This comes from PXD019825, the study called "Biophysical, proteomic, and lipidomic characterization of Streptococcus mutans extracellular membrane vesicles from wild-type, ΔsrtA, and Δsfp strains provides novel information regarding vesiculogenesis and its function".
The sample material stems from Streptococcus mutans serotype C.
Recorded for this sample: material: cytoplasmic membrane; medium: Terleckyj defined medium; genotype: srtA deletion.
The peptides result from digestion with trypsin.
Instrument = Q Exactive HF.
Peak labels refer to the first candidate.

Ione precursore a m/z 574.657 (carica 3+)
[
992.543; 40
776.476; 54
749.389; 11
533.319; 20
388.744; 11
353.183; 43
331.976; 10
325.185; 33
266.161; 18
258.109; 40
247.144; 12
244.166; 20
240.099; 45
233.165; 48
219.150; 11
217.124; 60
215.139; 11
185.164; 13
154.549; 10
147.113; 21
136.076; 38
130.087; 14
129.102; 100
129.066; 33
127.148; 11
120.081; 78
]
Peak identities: 147.113 -> y1, 244.166 -> y2, 776.476 -> y7, 388.744 -> y7++, 992.543 -> y9, 258.109 -> b2, 129.102 -> y1-H2O, 130.087 -> y1-NH3, 240.099 -> b2-H2O, 353.183 -> b3-H2O, 219.150 -> internal VF-CO, 247.144 -> internal VF, 266.161 -> internal HK, 533.319 -> internal PGIHK, 120.081 -> imm F
Putative peptide: EQIVFIDTPGIHKPK (90%)
PTMs: none
Monoisotopic mass: 1720.9512 Da
Backbone bonds with an ion: 5 of 14
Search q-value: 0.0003
From protein: GTPase Era (era, P37214)
Position in protein: 53-67
Measured neutral mass: 1720.949 Da